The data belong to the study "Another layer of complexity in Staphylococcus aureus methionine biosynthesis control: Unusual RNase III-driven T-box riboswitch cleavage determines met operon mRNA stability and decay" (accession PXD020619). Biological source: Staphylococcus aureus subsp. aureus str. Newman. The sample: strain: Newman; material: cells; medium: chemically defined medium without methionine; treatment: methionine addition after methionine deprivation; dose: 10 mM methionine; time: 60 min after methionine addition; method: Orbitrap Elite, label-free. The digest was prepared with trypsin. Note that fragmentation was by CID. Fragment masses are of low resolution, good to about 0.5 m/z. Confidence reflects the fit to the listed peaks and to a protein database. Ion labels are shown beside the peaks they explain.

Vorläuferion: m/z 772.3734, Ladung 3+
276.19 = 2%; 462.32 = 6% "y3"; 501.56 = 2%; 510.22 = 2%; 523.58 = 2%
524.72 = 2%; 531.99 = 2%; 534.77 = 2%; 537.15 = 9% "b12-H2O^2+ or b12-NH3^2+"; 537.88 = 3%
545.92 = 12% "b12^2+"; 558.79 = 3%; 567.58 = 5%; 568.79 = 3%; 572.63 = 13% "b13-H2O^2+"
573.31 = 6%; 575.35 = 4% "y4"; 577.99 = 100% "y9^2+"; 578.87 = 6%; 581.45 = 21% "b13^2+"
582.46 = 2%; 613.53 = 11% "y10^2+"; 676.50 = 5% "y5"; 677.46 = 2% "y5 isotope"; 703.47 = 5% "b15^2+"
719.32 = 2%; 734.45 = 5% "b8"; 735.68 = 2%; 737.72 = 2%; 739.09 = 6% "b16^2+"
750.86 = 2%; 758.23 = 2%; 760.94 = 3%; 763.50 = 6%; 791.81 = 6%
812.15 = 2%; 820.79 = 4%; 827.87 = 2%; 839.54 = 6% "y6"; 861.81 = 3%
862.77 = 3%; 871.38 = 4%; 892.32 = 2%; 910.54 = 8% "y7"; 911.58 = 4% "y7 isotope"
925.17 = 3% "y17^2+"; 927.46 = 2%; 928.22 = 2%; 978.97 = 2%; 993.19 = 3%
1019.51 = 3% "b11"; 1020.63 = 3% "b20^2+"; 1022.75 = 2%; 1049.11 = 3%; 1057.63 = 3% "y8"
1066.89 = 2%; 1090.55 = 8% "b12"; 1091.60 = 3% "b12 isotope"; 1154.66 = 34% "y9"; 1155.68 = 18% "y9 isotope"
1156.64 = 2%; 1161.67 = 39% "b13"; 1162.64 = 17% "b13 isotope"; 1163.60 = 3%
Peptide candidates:
- ANSGHPGLPMGAAPM(+15.99)AYTLWTR (confidence 0.99)
PTMs: oxidation on M15
Elemental formula: C102H155N29O29S2
Monoisotopic mass: 2314.0987 Da
Mass error: -0.1 ppm
Explained intensity: 76%
Bonds covered: 12 of 21
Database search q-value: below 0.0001
Protein match: Transketolase (tkt, P66962)
Residues the ladder does not order: A1-H5, P6-L8, P9-G11, T21-R22